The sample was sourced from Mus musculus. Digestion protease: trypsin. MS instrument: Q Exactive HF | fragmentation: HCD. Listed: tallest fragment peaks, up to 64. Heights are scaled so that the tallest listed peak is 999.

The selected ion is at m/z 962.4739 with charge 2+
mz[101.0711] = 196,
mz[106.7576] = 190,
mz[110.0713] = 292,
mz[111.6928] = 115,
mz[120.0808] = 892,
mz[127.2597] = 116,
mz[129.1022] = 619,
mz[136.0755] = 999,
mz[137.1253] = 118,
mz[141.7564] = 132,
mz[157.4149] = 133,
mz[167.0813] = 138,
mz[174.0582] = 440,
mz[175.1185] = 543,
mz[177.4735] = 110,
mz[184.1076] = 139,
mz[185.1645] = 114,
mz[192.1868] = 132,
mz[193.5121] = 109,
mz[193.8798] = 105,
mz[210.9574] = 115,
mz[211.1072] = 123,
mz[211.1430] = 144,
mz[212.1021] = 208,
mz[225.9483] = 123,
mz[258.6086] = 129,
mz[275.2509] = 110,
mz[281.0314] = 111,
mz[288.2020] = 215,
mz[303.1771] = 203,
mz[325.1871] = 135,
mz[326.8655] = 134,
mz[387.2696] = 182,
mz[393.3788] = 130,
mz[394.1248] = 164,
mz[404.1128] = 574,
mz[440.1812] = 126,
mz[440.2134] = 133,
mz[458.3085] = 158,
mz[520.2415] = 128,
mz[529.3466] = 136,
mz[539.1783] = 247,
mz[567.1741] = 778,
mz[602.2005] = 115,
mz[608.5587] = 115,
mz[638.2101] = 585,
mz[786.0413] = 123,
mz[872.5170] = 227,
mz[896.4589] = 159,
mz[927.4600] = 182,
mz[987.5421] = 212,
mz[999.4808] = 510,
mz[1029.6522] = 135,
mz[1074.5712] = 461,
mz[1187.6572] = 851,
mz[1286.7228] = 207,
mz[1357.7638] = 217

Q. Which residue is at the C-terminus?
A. R = arginine.

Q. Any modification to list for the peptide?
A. Yes, list acetylation on the N-terminus.

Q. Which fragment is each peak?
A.
136.0755	imm Y
174.0582	b1
175.1185	y1
288.2020	y2
387.2696	y3
394.1248	DDY internal
404.1128	b3
458.3085	y4
529.3466	y5
539.1783	a4
567.1741	b4
638.2101	b5
872.5170	y8
987.5421	y9
1074.5712	y10
1187.6572	y11
1286.7228	y12
1357.7638	y13

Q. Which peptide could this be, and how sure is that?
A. [Acetyl]-MDDYAVLSDTELAAVLR - 99%

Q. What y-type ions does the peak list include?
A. y1, y2, y3, y4, y5, y8, y9, y10, y11, y12 and y13.

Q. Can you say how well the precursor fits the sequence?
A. Referenced to the computed m/z of 962.4720, the error is +1.9 ppm.

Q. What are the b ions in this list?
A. b1, b3, b4 and b5.